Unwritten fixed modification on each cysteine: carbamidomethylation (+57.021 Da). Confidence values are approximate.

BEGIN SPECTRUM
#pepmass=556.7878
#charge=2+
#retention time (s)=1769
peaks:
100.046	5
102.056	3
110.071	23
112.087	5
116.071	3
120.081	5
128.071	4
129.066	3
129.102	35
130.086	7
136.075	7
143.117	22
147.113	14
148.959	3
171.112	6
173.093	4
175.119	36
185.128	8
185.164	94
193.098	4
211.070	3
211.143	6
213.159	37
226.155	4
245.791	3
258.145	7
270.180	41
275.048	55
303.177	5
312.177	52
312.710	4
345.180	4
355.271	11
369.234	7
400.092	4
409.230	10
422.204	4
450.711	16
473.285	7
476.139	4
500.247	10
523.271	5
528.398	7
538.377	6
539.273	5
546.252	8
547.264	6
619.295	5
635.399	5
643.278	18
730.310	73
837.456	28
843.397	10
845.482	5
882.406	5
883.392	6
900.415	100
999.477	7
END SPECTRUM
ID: LVGISSEDHR
Conf.: firm
Other possibilities: n/a
PTMs: none | Error: -1.0 ppm | Explained intensity: 65% | Cleavages seen: 7 of 9 | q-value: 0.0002 | Protein: Uncharacterized protein (AXG93_2316s1000, A0A176W7D2) | Protein's organism: Marchantia polymorpha | Neutral mass: 1111.561 Da | Order not fixed by the main ion series: S6-D8
Annotation:
y8: 900.415
a2: 185.164
y6: 730.310
y2: 312.177
b3: 270.180
b2: 213.159
y1: 175.119
imm. H: 110.071
int GI-CO: 143.117
y5: 643.278
y8²⁺: 450.711
y9²⁺: 500.247
y7: 843.397
y9: 999.477
int GIS: 258.145
int GI: 171.112
y8-NH3: 883.392
y8-H2O: 882.406
imm. R-NH3: 112.087
y7²⁺: 422.204
imm. E: 102.056

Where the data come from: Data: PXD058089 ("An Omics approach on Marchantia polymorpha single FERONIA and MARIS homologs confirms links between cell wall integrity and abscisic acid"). The sample was obtained from Marchantia polymorpha. Sample conditions: run type: fraction series; material: thallus with rhizoids; pooled conditions: Tak-1, Tak-2, Mpfer-1, Mpmri-1; extract: strong cation exchange fractionation; fraction: SCX fraction 8. Peptides were produced with trypsin as the protease. Fragmentation: HCD; instrument: Q Exactive Plus.